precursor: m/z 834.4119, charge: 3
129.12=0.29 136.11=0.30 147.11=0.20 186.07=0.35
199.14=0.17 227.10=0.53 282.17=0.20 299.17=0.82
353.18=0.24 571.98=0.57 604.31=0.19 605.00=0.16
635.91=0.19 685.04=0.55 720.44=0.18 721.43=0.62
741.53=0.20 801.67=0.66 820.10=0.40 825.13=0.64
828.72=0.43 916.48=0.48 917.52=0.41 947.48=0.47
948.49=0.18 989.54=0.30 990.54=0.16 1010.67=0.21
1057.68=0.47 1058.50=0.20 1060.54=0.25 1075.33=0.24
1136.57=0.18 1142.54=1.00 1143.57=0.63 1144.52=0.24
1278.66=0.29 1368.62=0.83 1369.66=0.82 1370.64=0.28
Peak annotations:
| m/z | ion |
|---|---|
| 147.11 | y1 +K |
| 989.54 | y9 |
| 1060.54 | y10 +A |
| 635.91 | y18(3+) |
| 1010.67 | y19(2+) +D |
| 1075.33 | y20(2+) +E |
| 353.18 | b3 +[Gln->pyro-Glu]-QLQ |
| 1136.57 | b10 |
| 604.31 | b11(2+) +A |
| 1278.66 | b12 +A |
| 721.43 | b13(2+) +Y |
| 1057.68 | b20(2+) |
| 129.12 | y1-H2O |
| 828.72 | precursor-H2O(3+) |
| 136.11 | Imm-Y |
First choice: [Gln->pyro-Glu]-QLQEDAARLQAAYAGDKADDIQK
Match probability: 0.90
Modifications: cyclisation to pyroglutamate on the N-terminus; Elemental formula: C106H169N31O39; Precursor mass error: -2.2 ppm; Explained intensity: 28%; Bond coverage: 10 of 22; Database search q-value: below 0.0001; Source protein: Spectrin beta chain, non-erythrocytic 1 (Sptbn1, Q62261); Position in protein: 1862-1884; Taxon: Mus musculus; Precursor neutral mass: 2500.214 Da

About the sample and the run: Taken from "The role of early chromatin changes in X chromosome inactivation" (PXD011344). Organism(s): Mus musculus. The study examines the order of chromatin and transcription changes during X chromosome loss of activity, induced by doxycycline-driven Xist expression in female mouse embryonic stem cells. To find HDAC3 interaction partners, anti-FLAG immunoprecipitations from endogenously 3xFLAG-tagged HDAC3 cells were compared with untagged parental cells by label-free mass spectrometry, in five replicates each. The sample: strain: TX1072 female embryonic stem cell line or derived clone; material: embryonic stem cell nuclear extract; extract: anti-FLAG immunoprecipitation, on-bead digest. Digestion: trypsin. The peptide ions were fragmented by HCD; the mass spectrometer was Orbitrap Fusion. Low-resolution MS/MS; allow 0.5 m/z on fragment masses.